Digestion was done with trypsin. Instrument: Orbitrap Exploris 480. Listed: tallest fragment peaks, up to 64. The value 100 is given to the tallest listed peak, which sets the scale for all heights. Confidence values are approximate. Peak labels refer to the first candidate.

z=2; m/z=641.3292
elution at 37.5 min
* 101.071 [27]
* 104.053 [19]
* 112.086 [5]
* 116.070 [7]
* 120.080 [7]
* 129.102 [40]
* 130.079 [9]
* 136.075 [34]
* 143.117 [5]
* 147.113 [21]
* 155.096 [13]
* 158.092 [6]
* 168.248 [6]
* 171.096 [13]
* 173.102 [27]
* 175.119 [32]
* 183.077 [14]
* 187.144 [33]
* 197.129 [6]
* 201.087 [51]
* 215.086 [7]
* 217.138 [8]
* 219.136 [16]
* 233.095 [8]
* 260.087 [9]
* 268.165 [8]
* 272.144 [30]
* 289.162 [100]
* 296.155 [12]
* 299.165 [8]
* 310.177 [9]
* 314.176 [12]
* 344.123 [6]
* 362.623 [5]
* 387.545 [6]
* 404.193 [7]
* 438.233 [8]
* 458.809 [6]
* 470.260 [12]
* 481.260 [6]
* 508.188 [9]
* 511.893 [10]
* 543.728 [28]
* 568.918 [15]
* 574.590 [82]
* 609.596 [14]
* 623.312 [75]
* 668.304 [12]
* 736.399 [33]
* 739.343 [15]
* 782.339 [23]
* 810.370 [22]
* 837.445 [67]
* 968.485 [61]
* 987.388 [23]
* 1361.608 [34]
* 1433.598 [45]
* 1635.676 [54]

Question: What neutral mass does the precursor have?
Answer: In daltons, 1280.644, from (m/z − 1.00728) × 2.

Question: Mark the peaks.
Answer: 147.11 = y1 +K, 310.18 = y2 +Y, 438.23 = y3 +Q, 623.31 = y5 +GQ, 736.40 = y6 +I, 837.45 = y7 +T, 968.49 = y8 +M, 201.09 = b2 +EA, 129.10 = y1-H2O, 183.08 = b2-H2O, 101.07 = imm. Q, 104.05 = imm. M, 136.08 = imm. Y

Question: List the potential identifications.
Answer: EAIMTIGQQYK
Match confidence: 99%

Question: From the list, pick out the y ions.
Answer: y1, y2, y3, y5, y6, y7 and y8.

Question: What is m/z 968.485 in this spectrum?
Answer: mz=968.485; ion=y8; description=the last 8 residues (MTIGQQYK), charge 1+

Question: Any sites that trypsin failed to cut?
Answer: Missed sites: 0.

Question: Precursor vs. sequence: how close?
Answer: Calculated m/z 641.3290 implies an error of +0.3 ppm.